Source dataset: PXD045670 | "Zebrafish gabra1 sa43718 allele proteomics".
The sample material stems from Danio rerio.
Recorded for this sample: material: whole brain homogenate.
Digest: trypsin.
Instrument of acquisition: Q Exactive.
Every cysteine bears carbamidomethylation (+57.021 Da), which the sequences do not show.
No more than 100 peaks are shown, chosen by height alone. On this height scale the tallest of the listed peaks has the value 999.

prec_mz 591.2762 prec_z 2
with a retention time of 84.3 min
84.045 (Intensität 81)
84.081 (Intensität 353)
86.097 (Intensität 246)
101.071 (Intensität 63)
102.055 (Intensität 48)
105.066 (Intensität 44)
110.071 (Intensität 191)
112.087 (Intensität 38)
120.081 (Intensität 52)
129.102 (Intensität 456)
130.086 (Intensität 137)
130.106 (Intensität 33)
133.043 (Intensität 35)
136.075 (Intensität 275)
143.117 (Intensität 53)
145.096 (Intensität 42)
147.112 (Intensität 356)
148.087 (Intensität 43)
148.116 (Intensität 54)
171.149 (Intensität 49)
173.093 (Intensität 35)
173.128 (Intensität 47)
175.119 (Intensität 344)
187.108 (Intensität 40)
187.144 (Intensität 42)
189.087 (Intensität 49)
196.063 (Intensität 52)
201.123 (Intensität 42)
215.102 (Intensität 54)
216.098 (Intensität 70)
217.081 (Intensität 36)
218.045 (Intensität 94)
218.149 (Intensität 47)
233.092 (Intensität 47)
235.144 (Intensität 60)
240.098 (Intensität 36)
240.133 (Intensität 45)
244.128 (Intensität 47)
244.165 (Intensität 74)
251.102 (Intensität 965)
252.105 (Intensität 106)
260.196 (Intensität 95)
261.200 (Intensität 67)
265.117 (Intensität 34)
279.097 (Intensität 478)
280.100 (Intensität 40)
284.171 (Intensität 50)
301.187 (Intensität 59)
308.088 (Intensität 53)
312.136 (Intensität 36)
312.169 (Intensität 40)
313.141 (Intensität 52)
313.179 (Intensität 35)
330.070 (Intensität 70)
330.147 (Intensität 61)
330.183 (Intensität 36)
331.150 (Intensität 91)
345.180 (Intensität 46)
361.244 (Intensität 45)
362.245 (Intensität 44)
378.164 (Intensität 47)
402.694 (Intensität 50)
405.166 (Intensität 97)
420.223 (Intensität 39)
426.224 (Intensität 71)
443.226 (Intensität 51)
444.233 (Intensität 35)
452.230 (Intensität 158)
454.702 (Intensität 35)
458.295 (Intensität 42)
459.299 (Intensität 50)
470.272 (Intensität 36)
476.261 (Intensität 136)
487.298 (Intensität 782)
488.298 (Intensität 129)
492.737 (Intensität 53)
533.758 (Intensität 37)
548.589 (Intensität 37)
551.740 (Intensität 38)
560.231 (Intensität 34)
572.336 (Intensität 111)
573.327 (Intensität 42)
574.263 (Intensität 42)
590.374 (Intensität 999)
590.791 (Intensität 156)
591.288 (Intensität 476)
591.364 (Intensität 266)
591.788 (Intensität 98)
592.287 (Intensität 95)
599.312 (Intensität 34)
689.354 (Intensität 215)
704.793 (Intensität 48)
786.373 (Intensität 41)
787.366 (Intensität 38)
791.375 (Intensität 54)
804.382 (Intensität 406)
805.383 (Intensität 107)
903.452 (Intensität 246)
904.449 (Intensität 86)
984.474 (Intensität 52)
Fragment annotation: 84.081: imm(K-NH3), 112.087: imm(R-NH3), 136.075: imm(Y), 175.119: y1+, 187.108: int(VD-CO), 215.102: int(VD), 251.102: a2+, 252.105: a2+ isotope, 279.097: b2+, 280.100: b2+ isotope, 345.180: y6++, 378.164: b3+, 402.694: y7++, 443.226: y8-H2O++, 452.230: y8++, 470.272: y4-NH3+, 487.298: y4+, 488.298: y4+ isotope, 533.758: y9++, 689.354: y6+, 786.373: y7-H2O+, 804.382: y7+, 805.383: y7+ isotope, 903.452: y8+, 904.449: y8+ isotope
Assignment: DYVDSDPSKR
ID confidence: high
Mods: none | Chemical formula: C49H76N14O20 | Error: +1.5 ppm | From protein: Macrophage-capping protein (scinla, A0JMJ1) | Position in protein: 670-679